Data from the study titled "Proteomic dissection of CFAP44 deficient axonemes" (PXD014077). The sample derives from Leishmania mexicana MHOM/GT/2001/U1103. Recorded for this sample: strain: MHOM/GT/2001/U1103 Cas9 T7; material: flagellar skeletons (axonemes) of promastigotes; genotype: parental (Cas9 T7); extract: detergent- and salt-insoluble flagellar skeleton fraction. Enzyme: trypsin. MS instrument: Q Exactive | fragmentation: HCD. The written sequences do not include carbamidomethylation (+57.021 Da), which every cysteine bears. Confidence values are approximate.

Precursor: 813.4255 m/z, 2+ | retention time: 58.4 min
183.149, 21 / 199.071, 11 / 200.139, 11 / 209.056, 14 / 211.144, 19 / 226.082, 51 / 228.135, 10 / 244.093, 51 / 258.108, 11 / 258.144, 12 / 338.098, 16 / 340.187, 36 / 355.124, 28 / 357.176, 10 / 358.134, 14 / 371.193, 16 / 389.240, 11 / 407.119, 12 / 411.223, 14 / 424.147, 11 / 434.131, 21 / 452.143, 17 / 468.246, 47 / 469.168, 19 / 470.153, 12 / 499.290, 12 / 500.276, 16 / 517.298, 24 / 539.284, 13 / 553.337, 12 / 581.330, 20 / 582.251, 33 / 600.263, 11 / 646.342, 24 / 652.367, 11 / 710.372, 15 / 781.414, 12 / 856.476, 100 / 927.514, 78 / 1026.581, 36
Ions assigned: 389.240 is y3, 517.298 is y4, 646.342 is y5, 856.476 is y7, 927.514 is y8, 1026.581 is y9, 244.093 is b2, 600.263 is b5, 258.144 is y2-H2O, 499.290 is y4-H2O, 500.276 is y4-NH3, 226.082 is b2-H2O, 355.124 is b3-H2O, 469.168 is b4-H2O, 470.153 is b4-NH3, 582.251 is b5-H2O, 183.149 is internal PL-CO, 200.139 is internal NL-CO, 211.144 is internal PL, 228.135 is internal NL, 258.108 is internal EQ, 340.187 is internal PLE, 357.176 is internal ENL, 358.134 is internal NEN, 371.193 is internal LEQ, 411.223 is internal APLE, 468.246 is internal PLEQ, 581.330 is internal PLEQL, 710.372 is internal PLEQLE
ID: ENENLVAPLEQLEK - secure, 99%
Modified residues: none | Chemical formula: C70H116N18O26 | Calculated monoisotopic mass: 1624.8308 Da | Precursor mass error: +3.5 ppm | Bonds covered: 7 of 13 | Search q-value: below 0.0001 | From protein: T-lymphocyte triggering factor (LMXM_36_1910, E9ASW4) | Residues: 276-289 | Organism: Leishmania mexicana | Precursor neutral mass: 1624.836 Da | Order not shown by the fragments: E1-N2, E3-L5, P8-L9, L12-K14